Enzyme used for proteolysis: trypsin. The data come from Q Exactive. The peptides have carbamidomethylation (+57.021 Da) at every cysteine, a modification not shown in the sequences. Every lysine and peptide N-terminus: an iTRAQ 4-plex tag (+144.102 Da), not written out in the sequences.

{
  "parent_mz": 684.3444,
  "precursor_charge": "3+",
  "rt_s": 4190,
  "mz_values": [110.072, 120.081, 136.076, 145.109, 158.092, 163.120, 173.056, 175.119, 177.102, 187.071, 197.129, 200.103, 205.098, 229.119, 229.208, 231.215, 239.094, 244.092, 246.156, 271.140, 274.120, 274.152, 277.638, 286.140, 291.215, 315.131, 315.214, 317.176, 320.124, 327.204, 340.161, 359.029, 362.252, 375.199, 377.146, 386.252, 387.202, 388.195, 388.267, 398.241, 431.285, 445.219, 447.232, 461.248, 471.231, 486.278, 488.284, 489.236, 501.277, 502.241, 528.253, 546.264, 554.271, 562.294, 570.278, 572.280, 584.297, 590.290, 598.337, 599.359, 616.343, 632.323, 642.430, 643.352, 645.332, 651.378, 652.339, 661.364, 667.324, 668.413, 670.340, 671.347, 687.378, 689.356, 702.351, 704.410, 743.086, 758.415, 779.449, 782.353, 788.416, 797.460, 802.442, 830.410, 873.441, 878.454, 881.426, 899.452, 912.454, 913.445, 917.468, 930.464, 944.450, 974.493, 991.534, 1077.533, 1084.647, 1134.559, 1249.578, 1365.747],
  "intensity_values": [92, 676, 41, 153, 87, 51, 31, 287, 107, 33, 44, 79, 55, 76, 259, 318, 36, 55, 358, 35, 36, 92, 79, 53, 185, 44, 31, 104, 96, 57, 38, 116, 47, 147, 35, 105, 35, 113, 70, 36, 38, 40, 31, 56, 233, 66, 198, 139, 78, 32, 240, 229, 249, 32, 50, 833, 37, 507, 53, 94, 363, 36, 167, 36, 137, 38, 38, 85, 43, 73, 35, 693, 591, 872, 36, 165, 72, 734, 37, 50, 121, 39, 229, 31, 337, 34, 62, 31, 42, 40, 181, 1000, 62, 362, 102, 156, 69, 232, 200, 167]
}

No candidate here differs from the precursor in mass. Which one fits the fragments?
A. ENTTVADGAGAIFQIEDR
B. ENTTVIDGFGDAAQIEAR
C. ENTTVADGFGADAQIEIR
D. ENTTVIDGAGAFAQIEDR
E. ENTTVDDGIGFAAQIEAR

Final answer: B, ENTTVIDGFGDAAQIEAR.

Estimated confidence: confident
What each peak is:
- F immonium, 120.08
- intact tag, 145.11
- y_1-NH3, 158.09
- internal-DG, 173.06
- y_1, 175.12
- internal-GF-CO, 177.10
- internal-DA, 187.07
- internal-AQ, 200.10
- internal-GF, 205.10
- internal-ID, 229.12
- internal-GDA, 244.09
- y_2, 246.16
- internal-AAQ, 271.14
- b_1, 274.15
- internal-IDG, 286.14
- internal-GDAA, 315.13
- internal-DGF, 320.12
- y_3, 375.20
- internal-DGFG, 377.15
- b_2, 388.20
- a_3, 461.25
- b_3-H2O, 471.23
- y_4, 488.28
- a_4, 562.29
- b_4-H2O, 572.28
- b_4, 590.29
- y_5, 616.34
- a_5, 661.36
- b_5-H2O, 671.35
- y_6, 687.38
- b_5, 689.36
- y_7, 758.42
- b_6, 802.44
- y_8, 873.44
- b_7-H2O, 899.45
- y_9-H2O, 912.45
- y_9-NH3, 913.45
- b_7, 917.47
- y_9, 930.46
- b_8, 974.49
- y_10, 1077.53
- y_11, 1134.56
- y_12, 1249.58